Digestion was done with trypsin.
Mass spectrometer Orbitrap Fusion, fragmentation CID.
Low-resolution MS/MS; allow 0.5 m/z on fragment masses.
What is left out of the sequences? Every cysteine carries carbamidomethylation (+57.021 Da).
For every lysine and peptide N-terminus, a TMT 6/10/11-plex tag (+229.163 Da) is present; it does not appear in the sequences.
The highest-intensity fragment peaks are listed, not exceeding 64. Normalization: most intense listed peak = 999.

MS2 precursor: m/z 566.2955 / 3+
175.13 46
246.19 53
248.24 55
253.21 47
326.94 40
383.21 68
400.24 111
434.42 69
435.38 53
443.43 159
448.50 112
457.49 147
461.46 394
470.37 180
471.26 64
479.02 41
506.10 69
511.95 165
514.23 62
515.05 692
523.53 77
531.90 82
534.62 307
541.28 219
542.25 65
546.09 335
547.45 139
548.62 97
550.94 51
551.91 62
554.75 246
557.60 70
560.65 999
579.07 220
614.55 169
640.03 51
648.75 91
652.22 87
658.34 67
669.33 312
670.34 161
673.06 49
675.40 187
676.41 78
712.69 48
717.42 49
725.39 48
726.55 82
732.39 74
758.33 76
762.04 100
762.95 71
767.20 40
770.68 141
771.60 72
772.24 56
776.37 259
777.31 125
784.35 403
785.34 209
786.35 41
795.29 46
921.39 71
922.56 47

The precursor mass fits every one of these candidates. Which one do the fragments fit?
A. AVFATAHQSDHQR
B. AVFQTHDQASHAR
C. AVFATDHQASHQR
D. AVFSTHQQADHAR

AVFQTHDQASHAR, labeled B.

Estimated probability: 0.99
Peak annotations:
  175.13 y1
  246.19 y2
  383.21 y3
  470.37 y4
  541.28 y5
  669.33 y6
  784.35 y7
  921.39 y8
  461.46 y8^2
  511.95 y9^2
  400.24 b2
  547.45 b3
  675.40 b4
  776.37 b5
  457.49 b6^2
  515.05 b7^2
  579.07 b8^2
  614.55 b9^2
  726.55 b11^2
  762.04 b12^2
  560.65 p-H2O^3
  471.26 y4 iso1
  542.25 y5 iso1
  670.34 y6 iso1
  676.41 b4 iso1
  777.31 b5 iso1
  785.34 y7 iso1
  922.56 y8 iso1